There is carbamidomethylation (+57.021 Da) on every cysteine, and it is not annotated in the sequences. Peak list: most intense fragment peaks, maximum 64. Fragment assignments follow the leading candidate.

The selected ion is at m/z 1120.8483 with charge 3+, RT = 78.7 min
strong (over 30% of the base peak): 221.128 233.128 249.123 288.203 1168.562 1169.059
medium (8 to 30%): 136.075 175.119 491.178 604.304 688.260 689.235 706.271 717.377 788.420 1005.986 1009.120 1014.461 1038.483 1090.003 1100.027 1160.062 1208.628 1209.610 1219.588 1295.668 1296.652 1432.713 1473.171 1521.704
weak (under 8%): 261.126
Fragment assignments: 136.075 (imm Y), 175.119 (y1), 221.128 (a2), 233.128 (int. PY-CO), 249.123 (b2), 261.126 (int. PY), 288.203 (y2), 491.178 (int. PYDD), 604.304 (y6), 706.271 (int. PYDDNT), 788.420 (y8), 1014.461 (y28^3), 1168.562 (y22^2), 1169.059 (y22^2+i), 1208.628 (y12), 1295.668 (y13), 1432.713 (y14)
Best hit: TFAPYDDNTPTQSVEFDHSGSYLALGGSDIR
P(correct): 90%
Runners-up: -
PTMs: none
Elemental formula: C147H214N38O53
Monoisotopic mass: 3359.5218 Da
Precursor error: +0.4 ppm
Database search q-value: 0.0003
From protein: Pre-mRNA-processing factor 19 (LOC101263464, A0A3Q7I8V0)
Precursor neutral mass: 3359.523 Da
Residues whose order the peaks leave open: T1-F2, P4-T9, P10-D17, G20-L23, A24-L25, G26-D29

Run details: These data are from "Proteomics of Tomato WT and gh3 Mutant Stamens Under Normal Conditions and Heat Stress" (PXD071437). The biological material was derived from Solanum lycopersicum. Proteomes of tomato Micro-Tom wild type and gh3 mutant stamens are compared. Stamens from 10 mm buds were sampled under normal conditions and after 5 days of heat stress. The design tests genotype and heat effects. Conditions of this sample: strain: Micro-Tom; material: stamens from 10 mm floral buds. Digestion of the proteins employed trypsin. Acquired on Q Exactive.